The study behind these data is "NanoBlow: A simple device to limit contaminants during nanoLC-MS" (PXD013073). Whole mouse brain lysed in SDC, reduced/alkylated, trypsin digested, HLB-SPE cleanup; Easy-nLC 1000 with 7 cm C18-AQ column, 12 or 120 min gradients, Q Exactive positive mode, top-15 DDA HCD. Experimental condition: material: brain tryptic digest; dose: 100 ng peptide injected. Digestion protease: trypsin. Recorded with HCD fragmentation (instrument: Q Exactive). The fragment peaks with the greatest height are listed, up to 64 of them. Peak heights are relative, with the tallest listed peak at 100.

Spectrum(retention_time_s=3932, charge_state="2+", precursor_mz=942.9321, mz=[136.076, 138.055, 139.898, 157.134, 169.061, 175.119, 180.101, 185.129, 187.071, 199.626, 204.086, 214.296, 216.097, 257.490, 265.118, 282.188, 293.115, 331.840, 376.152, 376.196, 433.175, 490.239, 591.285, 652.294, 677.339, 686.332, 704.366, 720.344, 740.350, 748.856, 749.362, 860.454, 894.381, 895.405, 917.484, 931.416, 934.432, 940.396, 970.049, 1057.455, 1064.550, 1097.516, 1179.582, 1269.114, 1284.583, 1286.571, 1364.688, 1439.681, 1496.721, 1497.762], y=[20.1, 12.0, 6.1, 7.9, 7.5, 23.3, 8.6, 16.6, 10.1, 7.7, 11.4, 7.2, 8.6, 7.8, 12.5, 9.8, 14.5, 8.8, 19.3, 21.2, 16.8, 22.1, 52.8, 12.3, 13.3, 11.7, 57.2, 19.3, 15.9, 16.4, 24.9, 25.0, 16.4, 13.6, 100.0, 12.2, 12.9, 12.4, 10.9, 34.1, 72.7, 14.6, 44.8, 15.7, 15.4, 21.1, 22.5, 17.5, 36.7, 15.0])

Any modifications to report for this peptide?
None to report.

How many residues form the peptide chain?
18 residues in total.

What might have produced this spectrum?
* SDGEGPYDFGGVLTNSNR (0.99)

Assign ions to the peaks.
136.076 [imm(Y)], 169.061 [internal-GE-H2O], 175.119 [y1], 187.071 [internal-GE], 216.097 [internal-TN], 376.152 [internal-PYD], 376.196 [y3], 433.175 [internal-GPYD], 490.239 [y4], 591.285 [y5], 704.366 [y6], 720.344 [y13^2], 740.350 [y14-NH3^2], 748.856 [y14^2], 749.362 [y14^2+i], 860.454 [y8], 917.484 [y9], 1064.550 [y10], 1179.582 [y11], 1439.681 [y13], 1496.721 [y14]

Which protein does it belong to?
Protein SCAI (Scai, Q8C8N2), residues 378 to 395.

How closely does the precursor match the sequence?
The theoretical m/z is 942.9216, which gives an error of +11.2 ppm.

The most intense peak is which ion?
The signal at m/z 917.484 is annotated y9: the last 9 residues (GGVLTNSNR), charge 1+.